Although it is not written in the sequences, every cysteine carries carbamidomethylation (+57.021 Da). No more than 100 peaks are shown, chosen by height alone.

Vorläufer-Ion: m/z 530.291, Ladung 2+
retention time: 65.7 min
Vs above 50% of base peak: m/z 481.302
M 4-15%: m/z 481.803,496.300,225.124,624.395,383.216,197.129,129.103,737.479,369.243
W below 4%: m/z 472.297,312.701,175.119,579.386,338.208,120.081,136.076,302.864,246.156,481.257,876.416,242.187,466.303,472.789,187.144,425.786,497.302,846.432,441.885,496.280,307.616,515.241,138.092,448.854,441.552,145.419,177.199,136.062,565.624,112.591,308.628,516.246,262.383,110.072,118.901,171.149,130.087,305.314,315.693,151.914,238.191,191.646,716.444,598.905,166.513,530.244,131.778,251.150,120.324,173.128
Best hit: [Acetyl]-S[Phospho]ILKIHAR (confidence 0.99)
Modified residues: acetylation on the N-terminus and phosphorylation on S1 | Elemental formula: C44H79N14O14P | Calculated mass: 1058.5638 Da | From protein: Alpha-enolase (ENO1, P06733) | Position in protein: 2-9 | Observed mass: 1058.567 Da | Residues the ladder does not order: none
Annotated peaks:
110.072  imm. H
175.119  y1
225.124  b2-H3PO4
242.187  int(LK)
246.156  y2
251.150  int(IH)
312.701  y5^2+
338.208  b3-H3PO4
369.243  y6^2+
383.216  y3
425.786  y7^2+
466.303  b4-H3PO4
481.302  prec-H3PO4^2+
481.803  prec-H3PO4^2+ M+1
496.300  y4
497.302  y4 M+1
579.386  b5-H3PO4
624.395  y5
716.444  b6-H3PO4
737.479  y6

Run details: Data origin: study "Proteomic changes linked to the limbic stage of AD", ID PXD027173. organism=Homo sapiens. Protein digestion was performed with trypsin. Acquired on Q Exactive HF with HCD.